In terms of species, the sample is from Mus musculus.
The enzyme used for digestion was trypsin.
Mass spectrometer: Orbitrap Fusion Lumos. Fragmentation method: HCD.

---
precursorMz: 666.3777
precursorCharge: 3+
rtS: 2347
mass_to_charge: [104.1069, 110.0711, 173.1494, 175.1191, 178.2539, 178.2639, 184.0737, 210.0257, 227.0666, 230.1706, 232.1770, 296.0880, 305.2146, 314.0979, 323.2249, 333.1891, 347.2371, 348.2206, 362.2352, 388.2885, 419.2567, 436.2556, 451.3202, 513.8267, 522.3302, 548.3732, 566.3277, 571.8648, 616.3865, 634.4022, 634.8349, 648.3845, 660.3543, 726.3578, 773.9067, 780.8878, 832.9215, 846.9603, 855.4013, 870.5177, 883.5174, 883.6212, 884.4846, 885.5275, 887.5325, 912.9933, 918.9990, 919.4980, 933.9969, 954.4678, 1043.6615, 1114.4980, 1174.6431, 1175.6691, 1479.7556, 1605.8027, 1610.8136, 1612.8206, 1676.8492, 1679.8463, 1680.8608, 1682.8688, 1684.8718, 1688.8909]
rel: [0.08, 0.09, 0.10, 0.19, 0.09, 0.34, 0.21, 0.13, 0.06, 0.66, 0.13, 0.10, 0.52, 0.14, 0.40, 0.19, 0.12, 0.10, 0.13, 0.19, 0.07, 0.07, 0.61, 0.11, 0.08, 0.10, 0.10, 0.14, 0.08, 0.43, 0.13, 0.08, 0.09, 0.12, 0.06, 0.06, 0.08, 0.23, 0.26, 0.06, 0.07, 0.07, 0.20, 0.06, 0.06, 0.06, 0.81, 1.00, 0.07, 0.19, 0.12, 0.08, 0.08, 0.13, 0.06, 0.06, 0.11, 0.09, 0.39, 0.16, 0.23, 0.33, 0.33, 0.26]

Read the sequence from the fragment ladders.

Converting the precursor at m/z 666.3777 (3+) to neutral mass gives 1996.111 Da.

Reading the y ions from the C-terminus, with water plus a proton (19.018) as the start:
y1 451.3202: +432.3024 = K(+304.21)
y2 883.6212: +432.3010 = K(+304.21)
y3 1043.6615: +160.0403 = C(+57.02)
Remaining mass between the last y ion and MH+: 953.46 = a stretch that the mass alone does not identify

b ladder, read from the N-terminal end, beginning with a proton (1.007):
b1 362.2352: +361.2279 = G with the terminal +304.21
b2 419.2567: +57.0215 = G
b3 566.3277: +147.0710 = F
b4 726.3578: +160.0301 = C(+57.02)
b5 855.4013: +129.0435 = E
b6 954.4678: +99.0665 = V
b7 1114.4980: +160.0302 = C(+57.02)
The whole peptide (MH+ - H2O) lies 864.61 above the last b ion, matching a mass that would fit K(+304.21) + K(+304.21)

The peptide matched here is [TMTpro]-GGFC[Carbamidomethyl]EVC[Carbamidomethyl]K[TMTpro]K[TMTpro]; its mass is calculated as 1996.106 Da.

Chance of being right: 99%
Peak assignments: 451.3202: y1 | 305.2146: cleaved tag | 855.4013: b5 | 954.4678: b6 | 571.8648: y4++ | 362.2352: b1 | 1043.6615: y3 | 726.3578: b4 | 566.3277: b3 | 1114.4980: b7 | 522.3302: y3++ | 419.2567: b2 | 883.6212: y2 | 773.9067: b8++